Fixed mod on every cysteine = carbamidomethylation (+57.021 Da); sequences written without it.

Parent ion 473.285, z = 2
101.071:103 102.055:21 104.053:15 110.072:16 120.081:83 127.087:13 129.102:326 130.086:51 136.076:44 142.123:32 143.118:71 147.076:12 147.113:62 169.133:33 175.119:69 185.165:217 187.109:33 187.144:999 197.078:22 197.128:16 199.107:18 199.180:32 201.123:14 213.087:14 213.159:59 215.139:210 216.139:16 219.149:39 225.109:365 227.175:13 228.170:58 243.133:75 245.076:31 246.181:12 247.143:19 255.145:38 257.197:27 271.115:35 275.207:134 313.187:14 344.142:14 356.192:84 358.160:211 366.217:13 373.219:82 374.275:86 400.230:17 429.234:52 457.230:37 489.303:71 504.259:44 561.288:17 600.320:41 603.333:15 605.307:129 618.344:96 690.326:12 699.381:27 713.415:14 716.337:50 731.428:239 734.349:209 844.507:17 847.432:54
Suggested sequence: TLLEDVKK, confident
Intensity explained: 52%; Bond coverage: 7 of 7; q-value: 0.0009; Observed mass: 944.555 Da; Residues whose order the peaks leave open: none
Assigned peaks: 187.144 a2; 129.102 y1-H2O; 731.428 y6; 358.160 internal LED; 215.139 b2; 275.207 y2; 618.344 y5; 374.275 y3; 489.303 y4; 147.113 y1; 130.086 y1-NH3; 457.230 internal LEDV; 257.197 y2-H2O; 102.055 E immonium; 844.507 y7; 400.230 b7++; 197.128 b2-H2O; 713.415 y6-H2O; 344.142 internal EDV; 366.217 y6++

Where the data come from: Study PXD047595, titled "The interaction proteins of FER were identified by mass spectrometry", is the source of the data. Species of origin: Arabidopsis thaliana. The proteins were cleaved with trypsin. Acquired on Q Exactive Plus with HCD.